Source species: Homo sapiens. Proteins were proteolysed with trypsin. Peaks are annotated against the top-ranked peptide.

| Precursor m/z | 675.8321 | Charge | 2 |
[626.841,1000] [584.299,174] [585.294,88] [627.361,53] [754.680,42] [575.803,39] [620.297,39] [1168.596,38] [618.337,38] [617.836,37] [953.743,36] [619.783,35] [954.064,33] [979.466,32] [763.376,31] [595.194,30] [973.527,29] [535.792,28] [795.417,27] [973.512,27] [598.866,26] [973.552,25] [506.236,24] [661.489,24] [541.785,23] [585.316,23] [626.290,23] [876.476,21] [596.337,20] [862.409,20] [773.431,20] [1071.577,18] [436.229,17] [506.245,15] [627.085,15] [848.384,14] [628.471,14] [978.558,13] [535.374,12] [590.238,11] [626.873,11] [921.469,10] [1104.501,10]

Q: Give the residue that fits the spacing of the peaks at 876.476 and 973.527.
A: A difference of 97.051 is observed; it matches proline (P), residue mass 97.053.

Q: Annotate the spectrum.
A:
506.245 → y(4)
535.792 → y(9)++
626.841 → p-H3PO4++
763.376 → y(6)
876.476 → y(7)
973.527 → y(8)

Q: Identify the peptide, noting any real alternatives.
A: IS[Phospho]PPIKEEETK [99%]

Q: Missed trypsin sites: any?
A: The chain stayed uncut after K6, which makes 1.

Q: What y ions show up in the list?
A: y4, y6, y7, y8 and y9.